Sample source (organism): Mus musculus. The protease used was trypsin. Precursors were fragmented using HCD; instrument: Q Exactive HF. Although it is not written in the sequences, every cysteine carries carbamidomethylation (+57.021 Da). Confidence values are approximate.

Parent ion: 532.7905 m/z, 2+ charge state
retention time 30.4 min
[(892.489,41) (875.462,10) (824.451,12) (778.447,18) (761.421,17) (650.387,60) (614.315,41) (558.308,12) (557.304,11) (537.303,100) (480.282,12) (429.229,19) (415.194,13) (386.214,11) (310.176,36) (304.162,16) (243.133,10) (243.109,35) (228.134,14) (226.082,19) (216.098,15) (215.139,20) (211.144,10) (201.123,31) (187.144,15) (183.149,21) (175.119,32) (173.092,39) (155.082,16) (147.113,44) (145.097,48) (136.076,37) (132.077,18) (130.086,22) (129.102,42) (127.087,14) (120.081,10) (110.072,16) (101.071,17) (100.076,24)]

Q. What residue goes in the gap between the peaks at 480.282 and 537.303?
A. The peaks are 57.021 apart, matching glycine (G) with residue mass 57.021.

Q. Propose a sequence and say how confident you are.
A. ATNQIGGLYK
Assignment confidence: confident, 99%

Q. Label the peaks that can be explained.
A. 147.113 -> y1+; 310.176 -> y2+; 480.282 -> y4+; 537.303 -> y5+; 650.387 -> y6+; 778.447 -> y7+; 892.489 -> y8+; 173.092 -> b2+; 415.194 -> b4+; 129.102 -> y1-H2O+; 130.086 -> y1-NH3+; 761.421 -> y7-NH3+; 875.462 -> y8-NH3+; 155.082 -> b2-H2O+; 145.097 -> a2+; 216.098 -> int. TN; 228.134 -> int. IGG; 243.109 -> int. NQ; 101.071 -> immonium Q; 136.076 -> immonium Y

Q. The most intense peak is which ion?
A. m/z: 537.303 | Ion: y5+ | Description: the last 5 residues (GGLYK), charge 1+